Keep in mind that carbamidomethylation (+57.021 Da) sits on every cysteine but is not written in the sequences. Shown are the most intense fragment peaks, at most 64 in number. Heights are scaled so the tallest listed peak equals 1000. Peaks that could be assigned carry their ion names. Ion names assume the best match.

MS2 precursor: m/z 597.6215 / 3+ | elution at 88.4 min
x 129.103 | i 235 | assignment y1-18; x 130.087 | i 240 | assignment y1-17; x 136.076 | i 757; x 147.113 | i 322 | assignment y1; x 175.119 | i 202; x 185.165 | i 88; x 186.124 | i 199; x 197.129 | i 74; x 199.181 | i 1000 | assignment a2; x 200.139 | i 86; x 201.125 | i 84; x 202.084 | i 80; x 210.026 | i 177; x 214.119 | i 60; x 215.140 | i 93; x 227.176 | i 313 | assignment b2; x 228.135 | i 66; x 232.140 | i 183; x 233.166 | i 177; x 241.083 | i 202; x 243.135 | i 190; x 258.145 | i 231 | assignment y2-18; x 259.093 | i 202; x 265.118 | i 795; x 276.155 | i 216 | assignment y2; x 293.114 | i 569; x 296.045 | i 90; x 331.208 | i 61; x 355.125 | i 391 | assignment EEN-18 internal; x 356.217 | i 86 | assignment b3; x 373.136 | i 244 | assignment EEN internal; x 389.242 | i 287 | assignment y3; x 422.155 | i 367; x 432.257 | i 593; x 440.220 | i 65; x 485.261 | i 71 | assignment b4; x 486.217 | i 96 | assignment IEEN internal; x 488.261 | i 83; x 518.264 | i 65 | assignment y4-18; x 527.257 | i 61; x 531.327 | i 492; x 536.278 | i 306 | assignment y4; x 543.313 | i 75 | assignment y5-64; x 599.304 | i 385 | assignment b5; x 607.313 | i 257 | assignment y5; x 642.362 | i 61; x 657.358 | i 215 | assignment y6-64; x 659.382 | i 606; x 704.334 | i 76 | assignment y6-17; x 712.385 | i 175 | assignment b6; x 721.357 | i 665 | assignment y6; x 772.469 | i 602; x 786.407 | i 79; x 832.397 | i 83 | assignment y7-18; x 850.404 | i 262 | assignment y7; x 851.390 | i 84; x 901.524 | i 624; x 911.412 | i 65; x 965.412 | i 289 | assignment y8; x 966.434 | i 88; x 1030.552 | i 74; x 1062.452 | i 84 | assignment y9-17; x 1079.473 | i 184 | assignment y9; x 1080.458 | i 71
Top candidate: IIEENLNDENAM[Oxidation]LEK - 99%
Chemical formula: C74H123N19O30S | Calculated monoisotopic mass: 1789.8404 Da | Precursor mass error: +1.3 ppm | Explained intensity: 45% | Cleavages seen: 13 of 14 | Stretches of unproven order: none

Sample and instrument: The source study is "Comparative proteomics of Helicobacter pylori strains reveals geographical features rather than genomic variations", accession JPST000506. Sample details: organism: Helicobacter pylori. Protease for the digest: trypsin.